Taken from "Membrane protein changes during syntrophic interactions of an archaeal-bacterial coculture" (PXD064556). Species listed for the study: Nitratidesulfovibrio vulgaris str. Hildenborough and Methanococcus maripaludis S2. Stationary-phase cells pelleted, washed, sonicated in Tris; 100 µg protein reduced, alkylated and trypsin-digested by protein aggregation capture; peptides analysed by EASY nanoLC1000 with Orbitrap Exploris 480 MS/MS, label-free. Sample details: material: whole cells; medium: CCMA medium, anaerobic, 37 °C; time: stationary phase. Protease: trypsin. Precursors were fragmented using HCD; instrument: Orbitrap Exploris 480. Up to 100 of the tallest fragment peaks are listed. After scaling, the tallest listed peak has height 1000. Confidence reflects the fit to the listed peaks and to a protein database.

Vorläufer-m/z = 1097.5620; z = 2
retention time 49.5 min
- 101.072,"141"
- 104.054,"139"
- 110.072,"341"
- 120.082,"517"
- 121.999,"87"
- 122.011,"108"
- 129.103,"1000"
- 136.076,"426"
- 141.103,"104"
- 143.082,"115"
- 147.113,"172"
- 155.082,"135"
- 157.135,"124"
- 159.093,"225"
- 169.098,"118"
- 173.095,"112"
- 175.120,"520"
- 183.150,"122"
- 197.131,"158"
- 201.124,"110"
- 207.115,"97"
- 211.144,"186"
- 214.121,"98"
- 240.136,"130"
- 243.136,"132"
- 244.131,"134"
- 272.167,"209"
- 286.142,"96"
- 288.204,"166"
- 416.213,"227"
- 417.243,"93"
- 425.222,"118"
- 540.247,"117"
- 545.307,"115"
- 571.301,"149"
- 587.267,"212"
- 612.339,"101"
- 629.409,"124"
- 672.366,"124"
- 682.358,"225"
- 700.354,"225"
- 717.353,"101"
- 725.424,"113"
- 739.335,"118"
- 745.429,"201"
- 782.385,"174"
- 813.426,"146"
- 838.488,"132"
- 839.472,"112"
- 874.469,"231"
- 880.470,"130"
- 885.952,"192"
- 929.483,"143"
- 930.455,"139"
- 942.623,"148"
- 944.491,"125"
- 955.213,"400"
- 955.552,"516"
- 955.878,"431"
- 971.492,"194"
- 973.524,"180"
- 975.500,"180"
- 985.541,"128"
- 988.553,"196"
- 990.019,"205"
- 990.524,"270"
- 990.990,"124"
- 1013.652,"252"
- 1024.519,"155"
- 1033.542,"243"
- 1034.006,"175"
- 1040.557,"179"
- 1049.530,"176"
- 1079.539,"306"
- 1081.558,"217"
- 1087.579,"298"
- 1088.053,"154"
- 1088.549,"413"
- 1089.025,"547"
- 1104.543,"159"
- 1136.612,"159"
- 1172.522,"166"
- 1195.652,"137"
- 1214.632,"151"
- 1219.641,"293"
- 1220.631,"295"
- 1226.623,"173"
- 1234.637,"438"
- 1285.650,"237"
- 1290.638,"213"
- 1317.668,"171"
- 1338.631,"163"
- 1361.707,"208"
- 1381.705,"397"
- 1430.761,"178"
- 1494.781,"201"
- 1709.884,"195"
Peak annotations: y1 +R 175.12 | y2 +L 288.20 | y3 +E 417.24 | y4 +Q 545.31 | y6 +SL 745.43 | y7 +E 874.47 | y8 +V 973.52 | y9 +N 1087.58 | y10 +F 1234.64 | y11 +M[+15.9949] 1381.71 | y12 +L 1494.78 | b6 587.27 | b7 +I 700.35 | b8 +L 813.43 | precursor-H2O(2+) 1088.55 | precursor-NH3(2+) 1089.03 | imm. Q 101.07 | imm. M 104.05 | imm. F 120.08
First choice: SALEADILM[+15.9949]FNVESLQELR (99%)
Error: +4.9 ppm
Intensity explained: 26%
Cleavages seen: 12 of 18
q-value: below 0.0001
Order taken from the database: S1-D6, S14-L15